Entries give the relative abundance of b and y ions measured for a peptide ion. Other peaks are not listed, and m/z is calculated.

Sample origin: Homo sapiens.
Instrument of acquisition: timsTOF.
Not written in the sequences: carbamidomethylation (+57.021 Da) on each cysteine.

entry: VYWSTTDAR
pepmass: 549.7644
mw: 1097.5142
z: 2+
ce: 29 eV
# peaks
246.156|91.9 = y2
563.278|35.7 = y5
650.310|100.0 = y6
836.390|65.2 = y7
999.453|50.9 = y8

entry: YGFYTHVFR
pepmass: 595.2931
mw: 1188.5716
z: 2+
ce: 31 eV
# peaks
221.092|33.2 = b2
322.187|33.2 = y2
368.160|100.0 = b3
421.256|22.9 = y3
558.315|38.7 = y4
632.271|26.4 = b5
659.362|71.6 = y5
769.330|15.8 = b6
822.426|62.3 = y6
969.494|19.0 = y7
1026.516|23.5 = y8

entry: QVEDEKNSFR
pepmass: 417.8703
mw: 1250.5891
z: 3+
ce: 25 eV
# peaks
322.187|20.7 = y2
390.704|73.3 = y6++
409.219|65.7 = y3
448.217|58.5 = y7++
512.738|26.7 = y8++
523.262|100.0 = y4
562.273|51.4 = y9++
601.246|25.1 = b5
651.357|43.8 = y5
729.341|26.3 = b6
780.400|29.5 = y6
895.427|16.7 = y7
1024.469|17.9 = y8

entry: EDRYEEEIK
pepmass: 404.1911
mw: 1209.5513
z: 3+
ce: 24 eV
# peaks
260.197|62.3 = y2
389.239|59.1 = y3
401.178|48.4 = b3
483.748|61.0 = y7++
518.282|40.3 = y4
541.262|100.0 = y8++
564.241|6.9 = b4
647.325|32.1 = y5
693.284|62.9 = b5
810.388|56.0 = y6
822.326|67.9 = b6
951.369|29.6 = b7

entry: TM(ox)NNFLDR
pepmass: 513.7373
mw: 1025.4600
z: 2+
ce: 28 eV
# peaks
290.146|31.2 = y2
403.230|29.0 = y3
477.176|38.4 = b4
550.298|51.5 = y4
664.341|25.7 = y5
778.384|100.0 = y6
925.420|14.5 = y7

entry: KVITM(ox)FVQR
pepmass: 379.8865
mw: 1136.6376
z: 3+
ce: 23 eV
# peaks
303.178|43.2 = y2
341.255|59.2 = b3
402.246|100.0 = y3
442.302|54.4 = b4
549.314|88.0 = y4
589.338|72.8 = b5
696.350|87.2 = y5
736.406|65.6 = b6
797.397|41.6 = y6

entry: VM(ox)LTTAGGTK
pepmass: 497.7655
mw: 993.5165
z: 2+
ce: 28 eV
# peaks
247.111|20.1 = b2
248.160|35.9 = y2
305.182|27.9 = y3
362.203|33.4 = y4
433.241|30.3 = y5
534.288|28.2 = y6
635.336|35.9 = y7
748.420|100.0 = y8
895.455|27.9 = y9